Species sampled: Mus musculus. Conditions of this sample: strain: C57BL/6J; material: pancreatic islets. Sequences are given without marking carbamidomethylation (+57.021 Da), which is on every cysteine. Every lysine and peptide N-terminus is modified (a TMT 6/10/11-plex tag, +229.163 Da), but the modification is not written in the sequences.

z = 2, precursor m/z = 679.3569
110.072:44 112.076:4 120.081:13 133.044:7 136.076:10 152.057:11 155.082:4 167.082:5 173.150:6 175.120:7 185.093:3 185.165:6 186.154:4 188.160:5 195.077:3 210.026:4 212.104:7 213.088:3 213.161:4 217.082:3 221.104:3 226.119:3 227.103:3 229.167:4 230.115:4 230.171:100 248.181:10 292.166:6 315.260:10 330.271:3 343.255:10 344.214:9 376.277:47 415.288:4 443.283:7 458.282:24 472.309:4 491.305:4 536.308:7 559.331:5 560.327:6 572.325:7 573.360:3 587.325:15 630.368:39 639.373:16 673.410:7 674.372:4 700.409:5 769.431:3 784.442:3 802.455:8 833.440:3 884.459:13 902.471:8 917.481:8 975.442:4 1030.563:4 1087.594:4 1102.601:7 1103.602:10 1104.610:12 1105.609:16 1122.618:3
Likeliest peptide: IDEIS[+79.9663]DK, 0.99
Modifications: phosphorylation on S5; Calculated mass: 1356.6944 Da; Explained intensity: 48%; Neutral mass: 1356.699 Da
Fragment assignments: 230.17: intact tag; 315.26: a_1; 343.26: b_1; 376.28: y_1; 458.28: b_2; 491.31: y_2; 559.33: a_3; 560.33: y_3-98; 587.33: b_3; 630.37: precursor-98^2; 673.41: y_4-98; 700.41: b_4; 769.43: b_5-98; 802.46: y_5-98; 884.46: b_6-98; 917.48: y_6-98